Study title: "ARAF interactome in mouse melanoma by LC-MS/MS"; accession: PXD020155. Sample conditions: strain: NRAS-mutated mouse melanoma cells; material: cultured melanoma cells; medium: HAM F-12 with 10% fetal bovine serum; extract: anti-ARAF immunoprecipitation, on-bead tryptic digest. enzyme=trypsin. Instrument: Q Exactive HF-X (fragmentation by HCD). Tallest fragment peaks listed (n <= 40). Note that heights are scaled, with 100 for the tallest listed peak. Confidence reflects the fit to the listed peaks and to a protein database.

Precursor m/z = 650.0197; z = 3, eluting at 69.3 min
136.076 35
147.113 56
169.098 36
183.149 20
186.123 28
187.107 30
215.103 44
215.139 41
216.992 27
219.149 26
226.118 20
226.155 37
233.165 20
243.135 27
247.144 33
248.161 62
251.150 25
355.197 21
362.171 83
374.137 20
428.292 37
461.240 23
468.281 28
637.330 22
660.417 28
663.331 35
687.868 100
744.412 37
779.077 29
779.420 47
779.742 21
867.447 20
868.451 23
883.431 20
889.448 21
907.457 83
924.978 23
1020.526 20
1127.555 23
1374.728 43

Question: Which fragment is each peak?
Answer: y_1 +K = 147.113, y_2 +T = 248.161, y_6 = 663.331, y_8 +PF = 907.457, y_12 = 1374.728, y_12++ = 687.868, y_13++ +I = 744.412, b_2 +VD = 215.103, b_3 +F = 362.171, b_4 +V = 461.240, y_8-H2O = 889.448, a_2 = 187.107, internal EL-CO = 215.139, internal FV-CO = 219.149, internal PK = 226.155, internal EL = 243.135, internal FV = 247.144, internal PKE = 355.197, internal IPKE = 468.281

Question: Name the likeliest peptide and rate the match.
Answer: VDFVIPKELPFGDKDTK
Probability: 99%

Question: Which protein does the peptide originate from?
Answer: Cold shock domain-containing protein E1 (Csde1, Q91W50), residues 289 to 305.

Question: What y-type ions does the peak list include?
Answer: y1, y2, y6, y8, y12 and y13.

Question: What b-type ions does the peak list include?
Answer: b2, b3 and b4.